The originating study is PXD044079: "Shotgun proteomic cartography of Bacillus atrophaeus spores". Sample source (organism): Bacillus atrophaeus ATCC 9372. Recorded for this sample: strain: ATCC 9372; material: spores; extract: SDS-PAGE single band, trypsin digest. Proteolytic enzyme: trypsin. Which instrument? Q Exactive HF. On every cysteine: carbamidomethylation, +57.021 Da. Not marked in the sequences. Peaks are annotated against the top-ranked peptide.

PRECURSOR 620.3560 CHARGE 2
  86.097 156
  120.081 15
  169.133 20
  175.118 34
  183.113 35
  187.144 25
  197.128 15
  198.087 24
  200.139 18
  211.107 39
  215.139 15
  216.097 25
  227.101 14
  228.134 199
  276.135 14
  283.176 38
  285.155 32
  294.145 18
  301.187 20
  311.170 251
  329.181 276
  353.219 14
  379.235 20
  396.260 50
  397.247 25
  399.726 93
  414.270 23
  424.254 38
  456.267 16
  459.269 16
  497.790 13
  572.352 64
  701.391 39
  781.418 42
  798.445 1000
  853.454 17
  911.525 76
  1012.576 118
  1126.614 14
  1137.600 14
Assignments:
86.097	Imm-L/I
175.118	y1
187.144	int(TL-CO)
197.128	int(TL-H2O)
198.087	int(NT-H2O)
200.139	a2
211.107	b2-NH3
215.139	int(TL)
216.097	int(NT)
227.101	int(PE)
228.134	b2
285.155	int(LNG)
301.187	a3
311.170	b3-H2O
329.181	b3
399.726	y7^2
424.254	b4-H2O
456.267	y8^2
459.269	y4
497.790	y9-H2O^2
572.352	y5
701.391	y6
781.418	y7-NH3
798.445	y7
911.525	y8
1012.576	y9
1126.614	y10
Ranked matches: {"LNTLPELNGLR": "firm, 99%"}
Mods: none
Theoretical neutral mass: 1238.6983 Da
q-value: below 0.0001
Protein's organism: Bacillus atrophaeus
Order taken from the database: N8-L10